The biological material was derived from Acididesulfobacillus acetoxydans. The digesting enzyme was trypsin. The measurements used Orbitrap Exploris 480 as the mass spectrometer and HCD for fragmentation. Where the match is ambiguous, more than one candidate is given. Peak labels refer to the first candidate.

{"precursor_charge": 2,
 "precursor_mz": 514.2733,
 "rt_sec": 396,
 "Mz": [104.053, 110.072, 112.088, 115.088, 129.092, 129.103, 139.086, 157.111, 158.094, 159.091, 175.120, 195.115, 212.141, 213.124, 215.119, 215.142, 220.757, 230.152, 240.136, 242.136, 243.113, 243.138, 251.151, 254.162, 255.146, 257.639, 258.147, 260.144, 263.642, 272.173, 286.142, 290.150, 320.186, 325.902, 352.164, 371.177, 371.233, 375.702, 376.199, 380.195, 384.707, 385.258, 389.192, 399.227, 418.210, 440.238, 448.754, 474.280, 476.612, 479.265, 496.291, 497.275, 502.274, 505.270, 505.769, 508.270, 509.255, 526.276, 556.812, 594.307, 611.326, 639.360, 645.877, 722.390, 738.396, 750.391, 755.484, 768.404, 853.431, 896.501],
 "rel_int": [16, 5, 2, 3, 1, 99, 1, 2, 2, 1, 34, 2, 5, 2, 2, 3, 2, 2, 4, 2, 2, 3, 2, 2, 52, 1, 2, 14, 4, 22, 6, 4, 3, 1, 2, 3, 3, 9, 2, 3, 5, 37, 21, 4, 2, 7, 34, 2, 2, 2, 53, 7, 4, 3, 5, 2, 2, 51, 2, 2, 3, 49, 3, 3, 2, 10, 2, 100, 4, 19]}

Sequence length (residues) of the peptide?
A total of 8 residues.

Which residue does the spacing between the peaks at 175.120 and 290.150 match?
A gap of 115.030 fits aspartate (D), residue mass 115.027.

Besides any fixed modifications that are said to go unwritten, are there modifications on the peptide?
No, there is none to report.

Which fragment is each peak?
104.053  imm M
110.072  imm H
112.088  imm R-NH3
157.111  y1-H2O+
158.094  y1-NH3+
175.120  y1+
230.152  int(KE-CO)
240.136  int(KE-H2O)
242.136  b2-H2O+
251.151  int(IH)
258.147  int(KE)
260.144  b2+
263.642  y4++
290.150  y2+
320.186  y5++
352.164  int(HVD)
371.177  b3-H2O+
371.233  int(KEI)
375.702  y6-H2O++
380.195  int(EIH)
384.707  y6++
389.192  b3+
418.210  b7-H2O++
440.238  y7-NH3++
448.754  y7++
474.280  a4+
479.265  int(EIHV)
502.274  b4+
505.270  precursor-H2O++
508.270  y4-H2O+
509.255  y4-NH3+
526.276  y4+
639.360  y5+
738.396  b6+
750.391  y6-H2O+
768.404  y6+
853.431  b7+
896.501  y7+

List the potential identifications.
{"MKEIHVDR": "99%"}

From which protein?
Fumarate hydratase (DEACI_0125, A0A8S0W653), residues 1 to 8.

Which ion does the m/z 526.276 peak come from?
m/z 526.276 is labelled y4+, which refers to the last 4 residues (HVDR), charge 1+.

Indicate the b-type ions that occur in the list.
b2, b3, b4, b6 and b7.

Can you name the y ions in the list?
y1, y2, y4, y5, y6 and y7.